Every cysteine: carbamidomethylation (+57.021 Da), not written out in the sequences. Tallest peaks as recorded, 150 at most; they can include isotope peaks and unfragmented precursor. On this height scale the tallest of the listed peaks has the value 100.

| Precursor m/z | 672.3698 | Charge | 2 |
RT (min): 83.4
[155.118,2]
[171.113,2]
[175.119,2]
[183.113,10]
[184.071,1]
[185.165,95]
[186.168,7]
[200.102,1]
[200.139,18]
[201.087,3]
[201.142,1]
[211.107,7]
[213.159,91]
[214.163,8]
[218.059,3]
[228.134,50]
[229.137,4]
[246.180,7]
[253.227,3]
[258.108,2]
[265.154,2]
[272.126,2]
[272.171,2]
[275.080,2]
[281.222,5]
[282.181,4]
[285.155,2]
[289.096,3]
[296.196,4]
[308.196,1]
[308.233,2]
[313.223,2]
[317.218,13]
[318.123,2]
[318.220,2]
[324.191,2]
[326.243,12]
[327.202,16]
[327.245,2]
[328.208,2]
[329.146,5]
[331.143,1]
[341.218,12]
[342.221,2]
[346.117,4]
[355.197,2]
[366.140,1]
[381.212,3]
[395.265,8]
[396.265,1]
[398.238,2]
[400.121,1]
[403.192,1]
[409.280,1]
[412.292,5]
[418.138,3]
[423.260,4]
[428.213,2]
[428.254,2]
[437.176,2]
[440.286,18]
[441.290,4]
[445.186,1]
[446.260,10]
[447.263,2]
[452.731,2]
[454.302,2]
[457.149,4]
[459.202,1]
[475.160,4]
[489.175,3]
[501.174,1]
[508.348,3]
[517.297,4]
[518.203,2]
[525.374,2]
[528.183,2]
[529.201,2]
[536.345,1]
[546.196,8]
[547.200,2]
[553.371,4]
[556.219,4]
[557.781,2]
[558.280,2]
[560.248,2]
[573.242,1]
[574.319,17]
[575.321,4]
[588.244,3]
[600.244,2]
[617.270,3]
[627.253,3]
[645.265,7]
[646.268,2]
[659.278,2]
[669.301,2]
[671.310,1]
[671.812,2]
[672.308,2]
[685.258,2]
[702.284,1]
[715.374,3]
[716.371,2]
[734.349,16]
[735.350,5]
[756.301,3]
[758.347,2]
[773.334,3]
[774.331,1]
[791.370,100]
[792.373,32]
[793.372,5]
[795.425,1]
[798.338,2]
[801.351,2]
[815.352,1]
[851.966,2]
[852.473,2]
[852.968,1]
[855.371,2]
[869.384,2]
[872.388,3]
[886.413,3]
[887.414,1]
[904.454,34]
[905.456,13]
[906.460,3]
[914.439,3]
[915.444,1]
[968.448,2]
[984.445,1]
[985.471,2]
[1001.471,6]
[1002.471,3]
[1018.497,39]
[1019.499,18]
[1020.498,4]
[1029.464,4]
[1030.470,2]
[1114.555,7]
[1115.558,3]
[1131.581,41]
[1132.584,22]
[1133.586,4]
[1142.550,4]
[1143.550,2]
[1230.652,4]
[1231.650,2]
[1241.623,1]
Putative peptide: IVLNIGCGAEAVK
Confidence: confident
Calculated mass: 1342.7279 Da
Backbone bonds with an ion: 11 of 12
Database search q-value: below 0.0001
Source protein: Large ribosomal subunit protein uL5 (rplE, Q5LW46)
Taxon: Ruegeria pomeroyi
Matched peaks:
171.11 IG internal
185.17 a2
186.17 a2 M+1
200.14 LN-CO internal
201.09 AE internal
201.14 LN-CO internal M+1
213.16 b2
214.16 b2 M+1
218.06 GC internal
228.13 LN internal
229.14 LN internal M+1
246.18 y2
258.11 GAE internal
272.13 AEA internal
275.08 GCG internal
285.16 NIG internal
289.10 CGA internal
308.23 b3-H2O
317.22 y3
318.22 y3 M+1
326.24 b3
327.20 VLN internal
327.25 b3 M+1
328.21 VLN internal M+1
329.15 GAEA internal
331.14 IGC internal
341.22 LNI internal
342.22 LNI internal M+1
346.12 GCGA internal
398.24 LNIG internal
412.29 a4
418.14 CGAE internal
423.26 b4-NH3
428.25 y4-H2O
440.29 b4
441.29 b4 M+1
445.19 NIGC internal
446.26 y4
447.26 y4 M+1
452.73 y9 2+
517.30 y5
525.37 a5
536.35 b5-NH3
553.37 b5
557.78 y11-NH3 2+
558.28 y11-NH3 2+ M+1
574.32 y6
575.32 y6 M+1
734.35 y7
735.35 y7 M+1
791.37 y8
792.37 y8 M+1
793.37 y8 M+2
904.45 y9
905.46 y9 M+1
906.46 y9 M+2
1001.47 y10-NH3
1002.47 y10-NH3 M+1
1018.50 y10
1019.50 y10 M+1
1020.50 y10 M+2
1114.56 y11-NH3
1115.56 y11-NH3 M+1
1131.58 y11
1132.58 y11 M+1
1133.59 y11 M+2
1230.65 y12
1231.65 y12 M+1

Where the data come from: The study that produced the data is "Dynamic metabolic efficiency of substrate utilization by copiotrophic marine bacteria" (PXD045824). The study's record names Alteromonas macleodii and Ruegeria pomeroyi DSS-3. Experimental condition: strain: DSS-3; material: cells; medium: acetate. Peptides were produced with trypsin as the protease. Instrument = Orbitrap Fusion.